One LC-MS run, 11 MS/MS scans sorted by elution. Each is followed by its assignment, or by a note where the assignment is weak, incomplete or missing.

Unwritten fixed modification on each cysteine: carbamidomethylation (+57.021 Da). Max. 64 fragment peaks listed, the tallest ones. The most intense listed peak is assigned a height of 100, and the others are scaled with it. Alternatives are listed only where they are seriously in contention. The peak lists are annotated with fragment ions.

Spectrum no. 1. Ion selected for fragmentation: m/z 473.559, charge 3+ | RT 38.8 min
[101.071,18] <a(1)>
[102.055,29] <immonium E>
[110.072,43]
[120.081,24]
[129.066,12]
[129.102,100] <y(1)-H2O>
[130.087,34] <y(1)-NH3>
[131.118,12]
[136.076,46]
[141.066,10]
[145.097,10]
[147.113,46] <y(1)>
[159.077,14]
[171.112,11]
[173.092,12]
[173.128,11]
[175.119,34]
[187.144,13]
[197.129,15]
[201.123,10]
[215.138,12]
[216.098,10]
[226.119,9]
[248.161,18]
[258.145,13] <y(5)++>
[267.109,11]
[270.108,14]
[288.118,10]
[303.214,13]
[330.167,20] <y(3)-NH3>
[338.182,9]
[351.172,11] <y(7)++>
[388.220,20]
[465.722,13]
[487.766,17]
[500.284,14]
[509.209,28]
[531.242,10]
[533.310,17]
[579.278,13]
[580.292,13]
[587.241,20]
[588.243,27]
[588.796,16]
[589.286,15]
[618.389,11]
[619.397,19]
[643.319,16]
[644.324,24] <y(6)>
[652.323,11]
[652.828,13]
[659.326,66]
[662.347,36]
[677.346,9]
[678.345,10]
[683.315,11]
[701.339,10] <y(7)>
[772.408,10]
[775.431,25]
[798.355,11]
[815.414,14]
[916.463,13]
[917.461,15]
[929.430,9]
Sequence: QGM(+15.99)VSPTGEAPAEK selected as M+1 45%

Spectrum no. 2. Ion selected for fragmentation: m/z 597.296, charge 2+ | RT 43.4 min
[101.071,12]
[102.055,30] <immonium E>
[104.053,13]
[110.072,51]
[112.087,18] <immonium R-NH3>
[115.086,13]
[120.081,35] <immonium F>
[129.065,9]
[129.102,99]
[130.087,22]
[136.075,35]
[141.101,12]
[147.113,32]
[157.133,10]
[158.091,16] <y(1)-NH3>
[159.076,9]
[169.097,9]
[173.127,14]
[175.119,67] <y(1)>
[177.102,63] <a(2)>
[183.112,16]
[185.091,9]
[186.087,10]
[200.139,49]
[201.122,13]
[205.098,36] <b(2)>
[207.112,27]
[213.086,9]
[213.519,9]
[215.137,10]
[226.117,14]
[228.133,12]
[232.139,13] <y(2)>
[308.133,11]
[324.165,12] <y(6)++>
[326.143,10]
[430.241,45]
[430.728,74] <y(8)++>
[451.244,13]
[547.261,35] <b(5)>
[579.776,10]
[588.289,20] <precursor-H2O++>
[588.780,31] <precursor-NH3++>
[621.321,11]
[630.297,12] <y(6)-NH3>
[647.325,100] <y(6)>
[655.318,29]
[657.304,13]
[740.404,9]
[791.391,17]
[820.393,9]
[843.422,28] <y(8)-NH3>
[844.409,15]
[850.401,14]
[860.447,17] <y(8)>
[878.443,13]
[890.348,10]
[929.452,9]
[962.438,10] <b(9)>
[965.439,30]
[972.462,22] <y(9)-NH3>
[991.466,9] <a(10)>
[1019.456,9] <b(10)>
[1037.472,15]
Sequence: GFEGRPGFNGR 98%

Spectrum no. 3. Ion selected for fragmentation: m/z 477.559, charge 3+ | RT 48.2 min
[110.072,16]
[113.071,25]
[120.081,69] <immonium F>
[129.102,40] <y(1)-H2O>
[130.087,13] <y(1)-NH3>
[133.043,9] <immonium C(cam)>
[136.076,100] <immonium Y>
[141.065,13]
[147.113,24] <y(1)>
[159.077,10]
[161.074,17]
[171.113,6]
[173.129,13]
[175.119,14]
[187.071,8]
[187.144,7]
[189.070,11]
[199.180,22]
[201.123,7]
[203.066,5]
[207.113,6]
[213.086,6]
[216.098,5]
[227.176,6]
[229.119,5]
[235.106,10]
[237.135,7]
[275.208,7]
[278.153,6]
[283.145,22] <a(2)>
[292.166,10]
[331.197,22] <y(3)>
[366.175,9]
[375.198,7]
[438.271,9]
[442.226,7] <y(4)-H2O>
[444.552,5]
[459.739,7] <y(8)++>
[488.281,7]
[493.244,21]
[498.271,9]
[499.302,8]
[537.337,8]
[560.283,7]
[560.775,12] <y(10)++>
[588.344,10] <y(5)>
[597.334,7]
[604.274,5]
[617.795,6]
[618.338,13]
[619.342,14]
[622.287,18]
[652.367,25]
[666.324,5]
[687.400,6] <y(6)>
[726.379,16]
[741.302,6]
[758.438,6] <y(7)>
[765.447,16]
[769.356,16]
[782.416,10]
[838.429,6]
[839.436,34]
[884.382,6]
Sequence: YFSDCAVKD(+14.02)PSK 70%; alternatively YFSDCAVK(+14.02)DPSK 5%

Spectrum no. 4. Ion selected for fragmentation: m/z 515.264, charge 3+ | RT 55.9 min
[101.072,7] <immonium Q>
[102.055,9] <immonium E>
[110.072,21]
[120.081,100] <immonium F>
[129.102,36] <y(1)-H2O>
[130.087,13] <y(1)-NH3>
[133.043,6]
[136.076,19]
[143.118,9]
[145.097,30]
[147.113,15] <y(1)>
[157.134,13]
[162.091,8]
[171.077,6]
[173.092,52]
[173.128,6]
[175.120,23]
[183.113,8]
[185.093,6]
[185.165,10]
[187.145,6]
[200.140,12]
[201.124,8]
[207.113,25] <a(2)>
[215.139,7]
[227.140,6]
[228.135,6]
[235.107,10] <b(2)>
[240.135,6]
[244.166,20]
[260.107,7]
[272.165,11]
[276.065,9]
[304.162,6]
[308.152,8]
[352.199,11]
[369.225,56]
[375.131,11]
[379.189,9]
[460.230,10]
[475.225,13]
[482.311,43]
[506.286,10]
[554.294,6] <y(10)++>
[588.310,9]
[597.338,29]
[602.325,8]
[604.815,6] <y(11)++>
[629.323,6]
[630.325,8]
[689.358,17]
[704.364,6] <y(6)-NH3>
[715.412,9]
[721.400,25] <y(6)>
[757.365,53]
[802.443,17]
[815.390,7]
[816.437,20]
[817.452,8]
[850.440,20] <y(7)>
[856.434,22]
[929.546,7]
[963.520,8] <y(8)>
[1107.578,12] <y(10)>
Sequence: FSTTGSLEGQNFKK 95%

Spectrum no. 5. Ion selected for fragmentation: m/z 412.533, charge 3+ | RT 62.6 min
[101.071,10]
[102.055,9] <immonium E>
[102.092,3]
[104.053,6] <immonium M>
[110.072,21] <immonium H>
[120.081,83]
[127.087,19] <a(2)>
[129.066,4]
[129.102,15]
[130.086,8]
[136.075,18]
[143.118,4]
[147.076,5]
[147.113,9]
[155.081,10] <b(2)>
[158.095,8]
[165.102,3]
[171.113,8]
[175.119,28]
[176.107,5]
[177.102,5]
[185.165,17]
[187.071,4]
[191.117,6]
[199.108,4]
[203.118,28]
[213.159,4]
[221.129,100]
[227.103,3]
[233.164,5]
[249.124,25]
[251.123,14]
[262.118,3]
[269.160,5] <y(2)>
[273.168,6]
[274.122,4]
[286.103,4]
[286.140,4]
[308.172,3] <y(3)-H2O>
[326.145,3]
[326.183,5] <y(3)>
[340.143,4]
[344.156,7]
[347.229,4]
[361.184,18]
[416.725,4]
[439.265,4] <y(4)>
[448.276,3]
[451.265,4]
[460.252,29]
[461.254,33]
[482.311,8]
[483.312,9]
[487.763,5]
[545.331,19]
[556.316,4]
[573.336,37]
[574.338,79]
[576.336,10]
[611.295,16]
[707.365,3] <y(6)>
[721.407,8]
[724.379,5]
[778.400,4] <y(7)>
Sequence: GPSSEAMHLGHL 90%

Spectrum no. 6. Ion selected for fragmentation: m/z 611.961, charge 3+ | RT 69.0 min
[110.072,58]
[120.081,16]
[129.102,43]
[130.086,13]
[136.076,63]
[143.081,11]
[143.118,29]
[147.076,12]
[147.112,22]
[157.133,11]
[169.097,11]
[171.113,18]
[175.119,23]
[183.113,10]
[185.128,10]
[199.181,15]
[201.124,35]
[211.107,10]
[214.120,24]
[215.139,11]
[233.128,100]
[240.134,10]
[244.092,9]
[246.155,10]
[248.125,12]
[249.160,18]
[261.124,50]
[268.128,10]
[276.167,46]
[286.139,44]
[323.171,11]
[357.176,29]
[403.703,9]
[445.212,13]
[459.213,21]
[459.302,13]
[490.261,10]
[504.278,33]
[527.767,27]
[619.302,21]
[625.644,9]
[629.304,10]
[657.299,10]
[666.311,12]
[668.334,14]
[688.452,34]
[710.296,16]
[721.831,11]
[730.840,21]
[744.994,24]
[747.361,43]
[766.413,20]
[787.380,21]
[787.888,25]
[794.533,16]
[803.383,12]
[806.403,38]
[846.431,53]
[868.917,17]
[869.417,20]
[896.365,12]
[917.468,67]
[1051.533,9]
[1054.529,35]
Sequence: no peptide assigned

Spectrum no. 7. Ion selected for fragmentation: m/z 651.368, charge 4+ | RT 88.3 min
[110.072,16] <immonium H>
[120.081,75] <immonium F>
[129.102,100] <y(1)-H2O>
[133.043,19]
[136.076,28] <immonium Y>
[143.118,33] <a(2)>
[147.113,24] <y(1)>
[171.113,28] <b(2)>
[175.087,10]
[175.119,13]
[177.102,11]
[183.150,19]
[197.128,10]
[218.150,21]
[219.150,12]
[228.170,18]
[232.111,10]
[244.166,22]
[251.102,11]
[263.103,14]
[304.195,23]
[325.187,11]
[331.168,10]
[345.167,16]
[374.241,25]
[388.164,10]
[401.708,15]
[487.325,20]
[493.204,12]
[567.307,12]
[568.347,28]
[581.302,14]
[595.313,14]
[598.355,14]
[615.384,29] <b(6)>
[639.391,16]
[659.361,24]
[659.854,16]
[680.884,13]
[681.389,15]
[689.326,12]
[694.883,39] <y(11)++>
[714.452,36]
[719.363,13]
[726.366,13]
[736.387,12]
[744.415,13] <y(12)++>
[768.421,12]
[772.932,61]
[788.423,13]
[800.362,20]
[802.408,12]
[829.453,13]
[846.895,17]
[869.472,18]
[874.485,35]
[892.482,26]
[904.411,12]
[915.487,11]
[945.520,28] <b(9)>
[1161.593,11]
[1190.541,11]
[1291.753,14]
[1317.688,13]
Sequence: VALIAFSNEAVVKIHLN(+0.98)QYSTRK 20%; alternatively VALIAFSNEAVVKIHLNQ(+0.98)YSTRK 10%; alternatively VALIAFSNEAVVKIHLNQYSTR(+0.98)K 5%

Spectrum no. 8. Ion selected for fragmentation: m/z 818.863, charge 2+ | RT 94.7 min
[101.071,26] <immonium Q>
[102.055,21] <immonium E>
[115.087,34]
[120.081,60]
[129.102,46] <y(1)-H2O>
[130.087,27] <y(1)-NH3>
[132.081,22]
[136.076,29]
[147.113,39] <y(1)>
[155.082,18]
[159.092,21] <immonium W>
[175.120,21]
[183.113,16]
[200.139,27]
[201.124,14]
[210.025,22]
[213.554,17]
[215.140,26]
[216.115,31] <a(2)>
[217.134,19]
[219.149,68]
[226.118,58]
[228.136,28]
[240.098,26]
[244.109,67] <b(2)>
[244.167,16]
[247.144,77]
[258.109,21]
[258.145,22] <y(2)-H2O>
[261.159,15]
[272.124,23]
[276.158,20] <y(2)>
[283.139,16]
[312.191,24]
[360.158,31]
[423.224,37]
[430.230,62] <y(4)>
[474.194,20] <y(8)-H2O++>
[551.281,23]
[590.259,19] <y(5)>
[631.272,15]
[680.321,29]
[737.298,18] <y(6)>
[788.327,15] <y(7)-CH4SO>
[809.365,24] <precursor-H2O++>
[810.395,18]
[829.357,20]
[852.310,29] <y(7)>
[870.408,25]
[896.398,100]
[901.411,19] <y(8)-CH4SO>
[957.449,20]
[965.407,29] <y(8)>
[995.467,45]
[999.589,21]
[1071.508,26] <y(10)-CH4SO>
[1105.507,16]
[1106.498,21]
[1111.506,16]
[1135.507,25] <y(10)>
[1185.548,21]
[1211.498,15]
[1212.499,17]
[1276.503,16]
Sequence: GWEQGLLDM(+15.99)CPGEK selected as M+1 99%

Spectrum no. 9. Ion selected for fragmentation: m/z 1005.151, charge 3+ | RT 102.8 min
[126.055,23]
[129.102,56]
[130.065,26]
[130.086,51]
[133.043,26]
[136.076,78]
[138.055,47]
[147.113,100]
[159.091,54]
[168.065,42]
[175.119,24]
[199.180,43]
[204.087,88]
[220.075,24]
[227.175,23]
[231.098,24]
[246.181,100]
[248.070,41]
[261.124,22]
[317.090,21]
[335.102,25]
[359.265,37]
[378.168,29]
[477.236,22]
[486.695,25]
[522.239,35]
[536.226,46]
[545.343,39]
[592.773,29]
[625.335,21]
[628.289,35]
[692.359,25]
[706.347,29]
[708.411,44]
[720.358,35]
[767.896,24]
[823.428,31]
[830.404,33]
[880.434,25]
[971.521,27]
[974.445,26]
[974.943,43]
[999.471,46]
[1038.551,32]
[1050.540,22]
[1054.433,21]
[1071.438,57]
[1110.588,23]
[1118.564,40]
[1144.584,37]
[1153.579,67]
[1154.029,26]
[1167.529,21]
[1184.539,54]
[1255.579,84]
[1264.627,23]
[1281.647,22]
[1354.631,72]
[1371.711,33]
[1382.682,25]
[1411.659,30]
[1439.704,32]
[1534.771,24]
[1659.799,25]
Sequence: unknown

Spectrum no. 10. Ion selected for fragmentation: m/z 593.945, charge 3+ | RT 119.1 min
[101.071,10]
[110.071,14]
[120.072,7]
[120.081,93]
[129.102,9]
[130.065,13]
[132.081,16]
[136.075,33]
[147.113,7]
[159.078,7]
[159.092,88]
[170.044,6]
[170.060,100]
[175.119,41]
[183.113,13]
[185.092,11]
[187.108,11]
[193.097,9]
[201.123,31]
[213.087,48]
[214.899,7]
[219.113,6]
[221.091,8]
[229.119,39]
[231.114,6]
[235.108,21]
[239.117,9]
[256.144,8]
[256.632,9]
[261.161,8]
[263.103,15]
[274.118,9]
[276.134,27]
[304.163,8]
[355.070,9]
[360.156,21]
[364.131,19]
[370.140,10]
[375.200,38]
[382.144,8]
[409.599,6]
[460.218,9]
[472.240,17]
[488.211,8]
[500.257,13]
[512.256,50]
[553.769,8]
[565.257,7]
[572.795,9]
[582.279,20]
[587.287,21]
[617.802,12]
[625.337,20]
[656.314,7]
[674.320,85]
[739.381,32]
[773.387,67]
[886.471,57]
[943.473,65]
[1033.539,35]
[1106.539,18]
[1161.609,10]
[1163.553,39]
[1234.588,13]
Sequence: no confident match

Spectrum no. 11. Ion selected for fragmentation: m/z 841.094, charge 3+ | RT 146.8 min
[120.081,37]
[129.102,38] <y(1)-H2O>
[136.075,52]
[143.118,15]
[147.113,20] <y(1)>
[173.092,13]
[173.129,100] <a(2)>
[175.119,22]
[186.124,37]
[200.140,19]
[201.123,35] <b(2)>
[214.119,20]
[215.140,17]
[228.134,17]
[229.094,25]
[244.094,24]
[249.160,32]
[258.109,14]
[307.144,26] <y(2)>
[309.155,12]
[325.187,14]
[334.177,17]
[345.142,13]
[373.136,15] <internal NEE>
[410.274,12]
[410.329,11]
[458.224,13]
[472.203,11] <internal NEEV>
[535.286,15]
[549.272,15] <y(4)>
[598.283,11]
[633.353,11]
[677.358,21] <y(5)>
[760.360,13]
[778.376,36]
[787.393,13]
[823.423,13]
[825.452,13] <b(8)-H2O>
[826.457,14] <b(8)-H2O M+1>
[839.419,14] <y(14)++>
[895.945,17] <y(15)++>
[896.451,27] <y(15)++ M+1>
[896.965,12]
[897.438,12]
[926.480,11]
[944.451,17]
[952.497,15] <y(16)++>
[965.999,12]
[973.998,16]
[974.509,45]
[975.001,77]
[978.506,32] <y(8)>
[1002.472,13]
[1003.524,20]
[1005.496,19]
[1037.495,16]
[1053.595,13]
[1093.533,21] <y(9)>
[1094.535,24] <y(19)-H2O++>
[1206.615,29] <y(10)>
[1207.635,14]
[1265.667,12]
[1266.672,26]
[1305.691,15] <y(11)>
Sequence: SLNNSTIINEEVLDGMLKEICK selected as M+1 90%

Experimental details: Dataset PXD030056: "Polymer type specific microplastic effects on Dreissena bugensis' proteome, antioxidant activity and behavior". This sample is of Dreissena rostriformis bugensis origin. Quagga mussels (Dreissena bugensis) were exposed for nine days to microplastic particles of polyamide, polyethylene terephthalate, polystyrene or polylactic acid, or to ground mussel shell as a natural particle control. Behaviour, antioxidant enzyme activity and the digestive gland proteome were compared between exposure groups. Protein cleavage by trypsin. Recorded on Q Exactive HF-X.